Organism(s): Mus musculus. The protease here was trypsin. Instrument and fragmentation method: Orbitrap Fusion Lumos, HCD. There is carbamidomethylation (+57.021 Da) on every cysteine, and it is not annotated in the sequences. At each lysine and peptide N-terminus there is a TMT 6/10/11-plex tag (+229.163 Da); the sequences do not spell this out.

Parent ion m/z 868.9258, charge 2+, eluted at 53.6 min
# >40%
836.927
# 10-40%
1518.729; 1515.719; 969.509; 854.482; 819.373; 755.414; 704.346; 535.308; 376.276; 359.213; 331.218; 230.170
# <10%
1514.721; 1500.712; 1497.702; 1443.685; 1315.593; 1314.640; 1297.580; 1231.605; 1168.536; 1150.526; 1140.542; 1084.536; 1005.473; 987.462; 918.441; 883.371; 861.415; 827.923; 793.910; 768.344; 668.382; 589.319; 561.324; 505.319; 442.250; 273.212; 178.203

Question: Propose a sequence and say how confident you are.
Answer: EM[Oxidation]FDDVSYEK (confidence 99%)

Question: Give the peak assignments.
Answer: 230.170 [whole tag]; 331.218 [a1+]; 359.213 [b1+]; 376.276 [y1+]; 442.250 [b2-CH4SO+]; 505.319 [y2+]; 589.319 [b3-CH4SO+]; 668.382 [y3+]; 704.346 [b4-CH4SO+]; 755.414 [y4+]; 768.344 [b4+]; 819.373 [b5-CH4SO+]; 836.927 [precursor-CH4SO++]; 854.482 [y5+]; 883.371 [b5+]; 918.441 [b6-CH4SO+]; 969.509 [y6+]; 1005.473 [b7-CH4SO+]; 1084.536 [y7+]; 1168.536 [b8-CH4SO+]; 1231.605 [y8+]; 1297.580 [b9-CH4SO+]; 1314.640 [y9-CH4SO+]

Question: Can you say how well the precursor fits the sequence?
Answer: m/z calculated: 868.9263. Resulting error: -0.6 ppm.

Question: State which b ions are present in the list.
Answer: b1, b4 and b5.

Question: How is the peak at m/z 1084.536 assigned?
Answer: That peak, m/z 1084.536, is y7+: the last 7 residues (DDVSYEK), charge 1+.

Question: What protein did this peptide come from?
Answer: Endoplasmic reticulum aminopeptidase 1 (Erap1, Q9EQH2), residues 420 to 429 (shared; other genes: 1).